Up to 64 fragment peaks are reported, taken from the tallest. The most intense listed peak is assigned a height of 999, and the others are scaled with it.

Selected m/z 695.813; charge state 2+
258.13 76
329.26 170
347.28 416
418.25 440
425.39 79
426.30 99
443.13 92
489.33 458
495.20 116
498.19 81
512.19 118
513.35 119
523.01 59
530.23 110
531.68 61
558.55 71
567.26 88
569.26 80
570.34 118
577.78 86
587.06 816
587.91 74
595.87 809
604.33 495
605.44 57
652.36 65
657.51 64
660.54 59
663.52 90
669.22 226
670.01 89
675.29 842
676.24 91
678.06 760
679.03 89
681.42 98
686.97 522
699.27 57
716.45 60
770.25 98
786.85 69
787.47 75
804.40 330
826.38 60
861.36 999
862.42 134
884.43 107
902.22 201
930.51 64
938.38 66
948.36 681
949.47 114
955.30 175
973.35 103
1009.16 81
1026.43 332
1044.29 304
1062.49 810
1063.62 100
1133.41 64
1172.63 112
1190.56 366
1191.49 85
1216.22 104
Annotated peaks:
347.28: y3
418.25: y4
489.33: y5
604.33: y6
675.29: y7
804.40: y8
861.36: y9
948.36: y10
1062.49: y11
531.68: y11^2+
1133.41: y12
567.26: y12^2+
1190.56: y13
595.87: y13^2+
652.36: y14^2+
258.13: b3
329.26: b4
443.13: b5
530.23: b6
716.45: b8
787.47: b9
973.35: b11
930.51: y10-H2O
1172.63: y13-H2O
425.39: b5-H2O
426.30: b5-NH3
512.19: b6-H2O
513.35: b6-NH3
569.26: b7-H2O
570.34: b7-NH3
699.27: b8-NH3
884.43: b10-H2O
686.97: p-H2O^2+
605.44: y6 13C
676.24: y7 13C
862.42: y9 13C
949.47: y10 13C
1063.62: y11 13C
1191.49: y13 13C
Candidate peptides:
1. SLGANSGEADAAGDR	high, 99%
Molecular formula: C53H87N19O25; Calculated monoisotopic mass: 1389.6120 Da; Order not fixed by the main ion series: G13-R15

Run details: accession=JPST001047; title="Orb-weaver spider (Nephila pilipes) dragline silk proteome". organism=Nephila pilipes. Sample conditions: material: dragline silk. Digested with trypsin. The peptides were measured on LTQ Orbitrap. Fragment tolerance: 0.5 m/z.